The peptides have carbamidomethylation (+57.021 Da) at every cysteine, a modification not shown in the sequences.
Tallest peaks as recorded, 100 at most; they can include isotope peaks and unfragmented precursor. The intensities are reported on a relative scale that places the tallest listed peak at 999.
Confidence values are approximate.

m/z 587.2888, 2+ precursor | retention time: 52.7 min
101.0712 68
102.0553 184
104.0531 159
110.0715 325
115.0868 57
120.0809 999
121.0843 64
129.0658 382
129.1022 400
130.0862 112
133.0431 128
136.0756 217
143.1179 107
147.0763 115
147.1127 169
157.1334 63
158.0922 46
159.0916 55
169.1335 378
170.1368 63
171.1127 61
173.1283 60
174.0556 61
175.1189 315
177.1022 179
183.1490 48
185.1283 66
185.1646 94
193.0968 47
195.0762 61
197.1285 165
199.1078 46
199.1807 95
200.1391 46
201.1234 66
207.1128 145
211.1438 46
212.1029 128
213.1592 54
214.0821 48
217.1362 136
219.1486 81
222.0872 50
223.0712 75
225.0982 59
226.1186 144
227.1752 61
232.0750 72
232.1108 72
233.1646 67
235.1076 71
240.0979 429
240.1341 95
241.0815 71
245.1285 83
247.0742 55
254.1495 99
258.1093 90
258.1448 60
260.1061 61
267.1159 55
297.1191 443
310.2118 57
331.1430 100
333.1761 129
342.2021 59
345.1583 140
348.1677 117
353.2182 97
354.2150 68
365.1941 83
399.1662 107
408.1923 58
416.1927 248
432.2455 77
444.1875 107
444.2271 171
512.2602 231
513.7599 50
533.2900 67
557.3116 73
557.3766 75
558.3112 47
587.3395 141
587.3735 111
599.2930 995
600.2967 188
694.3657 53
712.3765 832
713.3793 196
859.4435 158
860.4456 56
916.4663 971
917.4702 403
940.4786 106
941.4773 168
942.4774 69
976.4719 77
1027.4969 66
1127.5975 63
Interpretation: EQGFLSFW(+3.99)R (confidence 90%)
Modifications: oxidation to kynurenine on W8 | Elemental formula: C55H76N14O15 | Precursor error: +1.4 ppm | Intensity explained: 50% | Cleavages seen: 7 of 8 | From protein: ADP/ATP translocase 1 (SLC25A4, P12235) | Protein positions: 64-72 | Protein's organism: Homo sapiens | Observed mass: 1172.563 Da | Order not fixed by the main ion series: E1-Q2
Peaks accounted for: 101.0712: Imm-Q, 102.0553: a(1), 120.0809: Imm-F, 121.0843: Imm-F M+1, 158.0922: y(1)-NH3, 159.0916: Imm-W, 173.1283: internal-LS-CO, 175.1189: y(1), 201.1234: internal-LS, 207.1128: internal-SF-CO, 235.1076: internal-SF, 240.0979: b(2)-H2O, 241.0815: b(2)-NH3, 258.1093: b(2), 297.1191: b(3)-H2O, 348.1677: y(2)-NH3, 365.1941: y(2), 444.1875: b(4)-H2O, 512.2602: y(3), 513.7599: y(8)-H2O^2+, 599.2930: y(4), 600.2967: y(4) M+1, 694.3657: y(5)-H2O, 712.3765: y(5), 713.3793: y(5) M+1, 859.4435: y(6), 860.4456: y(6) M+1, 916.4663: y(7), 917.4702: y(7) M+1, 1027.4969: y(8)-NH3

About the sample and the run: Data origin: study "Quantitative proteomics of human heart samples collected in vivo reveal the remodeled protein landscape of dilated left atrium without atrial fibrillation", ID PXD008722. Source organism: Homo sapiens. Proteins were proteolysed with trypsin. For these measurements the instrument was Q Exactive and fragmentation was done by HCD.